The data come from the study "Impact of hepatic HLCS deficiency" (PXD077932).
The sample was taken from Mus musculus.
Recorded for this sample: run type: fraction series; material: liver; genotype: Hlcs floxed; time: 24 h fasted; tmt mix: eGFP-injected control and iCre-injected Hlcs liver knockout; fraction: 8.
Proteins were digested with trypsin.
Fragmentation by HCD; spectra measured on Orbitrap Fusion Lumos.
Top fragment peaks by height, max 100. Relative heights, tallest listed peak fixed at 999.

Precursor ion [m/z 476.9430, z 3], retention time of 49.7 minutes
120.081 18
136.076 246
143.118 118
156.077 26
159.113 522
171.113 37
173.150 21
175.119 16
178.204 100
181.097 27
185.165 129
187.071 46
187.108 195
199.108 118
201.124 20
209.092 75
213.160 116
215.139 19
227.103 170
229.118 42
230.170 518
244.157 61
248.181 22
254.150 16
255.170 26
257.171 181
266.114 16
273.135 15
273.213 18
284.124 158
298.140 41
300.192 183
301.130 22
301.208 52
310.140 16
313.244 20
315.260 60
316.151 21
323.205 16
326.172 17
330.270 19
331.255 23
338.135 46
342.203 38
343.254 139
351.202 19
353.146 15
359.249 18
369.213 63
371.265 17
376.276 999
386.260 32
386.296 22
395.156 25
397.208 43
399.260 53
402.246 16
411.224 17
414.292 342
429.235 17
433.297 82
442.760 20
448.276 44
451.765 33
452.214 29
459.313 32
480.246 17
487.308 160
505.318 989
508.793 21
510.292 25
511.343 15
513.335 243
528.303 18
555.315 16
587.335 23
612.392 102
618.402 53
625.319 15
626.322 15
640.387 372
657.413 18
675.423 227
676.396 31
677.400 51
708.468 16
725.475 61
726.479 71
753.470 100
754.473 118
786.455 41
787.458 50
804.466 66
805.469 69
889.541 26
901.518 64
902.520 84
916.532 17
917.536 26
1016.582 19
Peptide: SVIVEPEGIEK(+229.16)
Confidence: almost certain, 99%
Modified residues: a TMT 6/10/11-plex tag on K11
Mass error: -0.2 ppm
Explained intensity: 61%
Bonds covered: 9 of 10
Observed mass: 1427.807 Da
Order taken from the database: S1-V2
Explained peaks: 376.276: y1+ +K(+229.16), 505.318: y2+ +E, 618.402: y3+ +I, 675.423: y4+ +G, 804.466: y5+ +E, 901.518: y6+ +P, 187.108: b2+ +SV, 300.192: b3+ +I, 399.260: b4+ +V, 528.303: b5+ +E, 359.249: y1-NH3+, 487.308: y2-H2O+, 244.157: y2-H2O++, 657.413: y4-H2O+, 786.455: y5-H2O+, 510.292: b5-H2O+, 159.113: a2+, 371.265: a4+, 143.118: int GI-CO, 171.113: int GI, 185.165: int VI-CO, 187.071: int EG, 199.108: int EP-CO, 201.124: int VE-CO, 209.092: int EP-H2O, 213.160: int VI, 227.103: int EP, 229.118: int VE, 266.114: int PEG-H2O, 284.124: int PEG, 326.172: int VEP, 342.203: int IVE, 397.208: int PEGI, 230.170: tag ion, 805.469: y5+ isotope